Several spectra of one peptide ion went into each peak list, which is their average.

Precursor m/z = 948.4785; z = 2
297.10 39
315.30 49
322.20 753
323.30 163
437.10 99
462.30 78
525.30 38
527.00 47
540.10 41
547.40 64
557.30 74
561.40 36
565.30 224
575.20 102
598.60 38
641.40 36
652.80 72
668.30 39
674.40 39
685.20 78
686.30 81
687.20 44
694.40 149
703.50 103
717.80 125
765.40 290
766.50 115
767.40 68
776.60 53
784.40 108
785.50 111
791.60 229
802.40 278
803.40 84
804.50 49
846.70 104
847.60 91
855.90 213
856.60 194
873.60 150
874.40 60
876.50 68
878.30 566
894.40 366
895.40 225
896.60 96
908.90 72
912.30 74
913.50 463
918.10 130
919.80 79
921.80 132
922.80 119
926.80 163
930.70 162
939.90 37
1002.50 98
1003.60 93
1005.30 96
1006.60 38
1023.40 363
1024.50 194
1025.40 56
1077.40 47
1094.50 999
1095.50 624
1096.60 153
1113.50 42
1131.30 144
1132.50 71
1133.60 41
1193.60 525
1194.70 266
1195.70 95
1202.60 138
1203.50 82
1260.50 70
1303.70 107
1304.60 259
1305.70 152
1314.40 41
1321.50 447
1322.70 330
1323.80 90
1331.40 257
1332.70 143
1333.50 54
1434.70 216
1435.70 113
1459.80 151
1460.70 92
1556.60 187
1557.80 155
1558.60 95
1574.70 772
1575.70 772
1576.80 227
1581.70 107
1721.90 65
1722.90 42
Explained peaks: 297.10 -> b3-H2O; 315.30 -> b3; 322.20 -> y2; 437.10 -> y3; 462.30 -> b4; 557.30 -> b5-H2O; 565.30 -> y4; 575.20 -> b5; 685.20 -> b6-H2O; 686.30 -> b6-NH3; 687.20 -> b6-NH3 13C; 694.40 -> y5; 703.50 -> b6; 717.80 -> y12 2+; 765.40 -> y6; 766.50 -> y6 13C; 784.40 -> b7-H2O; 785.50 -> b7-NH3; 791.60 -> y13 2+; 802.40 -> b7; 803.40 -> b7 13C; 855.90 -> y14 2+; 873.60 -> b8; 874.40 -> b8 13C; 876.50 -> y7-H2O; 894.40 -> y7; 895.40 -> y7 13C; 1002.50 -> b9; 1023.40 -> y8; 1024.50 -> y8 13C; 1077.40 -> y9-NH3; 1094.50 -> y9; 1095.50 -> y9 13C; 1113.50 -> b10-H2O; 1193.60 -> y10; 1194.70 -> y10 13C; 1202.60 -> b11; 1203.50 -> b11 13C; 1303.70 -> y11-H2O or a12; 1304.60 -> y11-NH3; 1305.70 -> y11-NH3 13C; 1321.50 -> y11; 1322.70 -> y11 13C; 1434.70 -> y12; 1435.70 -> y12 13C; 1459.80 -> b13; 1460.70 -> b13 13C; 1574.70 -> b14; 1575.70 -> b14 13C; 1581.70 -> y13; 1721.90 -> b15; 1722.90 -> b15 13C
Candidate: GKEFIQVAEEAEKDFR [0.99]
Mods: none | Chemical formula: C84H130N22O28 | Calculated mass: 1894.9425 Da | Intensity explained: 68% | Cleavages seen: 14 of 15 | Residues the ladder does not order: G1-K2

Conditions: Sample: Escherichia coli. Peptide fragmentation: CID. Low-resolution MS/MS; allow 0.5 m/z on fragment masses.